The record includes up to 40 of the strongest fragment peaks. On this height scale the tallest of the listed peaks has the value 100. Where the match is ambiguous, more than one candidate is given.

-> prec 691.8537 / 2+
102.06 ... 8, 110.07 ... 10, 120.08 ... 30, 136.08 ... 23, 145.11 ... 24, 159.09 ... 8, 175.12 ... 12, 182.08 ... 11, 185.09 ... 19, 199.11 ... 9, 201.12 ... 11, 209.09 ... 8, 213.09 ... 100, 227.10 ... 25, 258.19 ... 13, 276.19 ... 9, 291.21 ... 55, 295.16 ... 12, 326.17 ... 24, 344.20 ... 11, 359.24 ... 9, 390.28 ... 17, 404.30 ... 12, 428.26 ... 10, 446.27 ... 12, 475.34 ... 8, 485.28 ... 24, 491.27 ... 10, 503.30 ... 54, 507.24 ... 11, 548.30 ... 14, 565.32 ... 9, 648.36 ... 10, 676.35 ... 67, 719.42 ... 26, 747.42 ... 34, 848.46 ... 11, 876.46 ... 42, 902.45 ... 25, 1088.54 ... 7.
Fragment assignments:
| m/z | ion |
|---|---|
| 182.08 | y1 |
| 295.16 | y2 |
| 507.24 | y4 |
| 258.19 | b1 |
| 359.24 | b2 |
| 446.27 | b3 |
| 503.30 | b4 |
| 747.42 | b6 |
| 876.46 | b7 |
| 1088.54 | b9 |
| 428.26 | b3-H2O |
| 485.28 | b4-H2O |
| 719.42 | a6 |
| 848.46 | a7 |
| 326.17 | internal PDL |
| 102.06 | immonium E |
| 120.08 | immonium F |
| 136.08 | immonium Y |
| 145.11 | intact tag |
Peptide matches: {"(itraq4)-ITSGPFEPDLY": "99%"}
PTMs: an iTRAQ 4-plex tag on the N-terminus
Formula: C62[13C]3H95N12[15N]O20
Explained intensity: 46%
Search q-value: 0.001
From protein: Proliferation-associated protein 2G4 (Pa2g4, P50580)
Location: 333-343
Neutral mass: 1381.693 Da
Order not fixed by the main ion series: P5-F6, P8-D9

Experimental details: Sampled organism(s): Mus musculus. Sample conditions: material: sperm; itraq mix: Cmtm4 knockout and wild type. Digestion: trypsin. For these measurements the instrument was Q Exactive.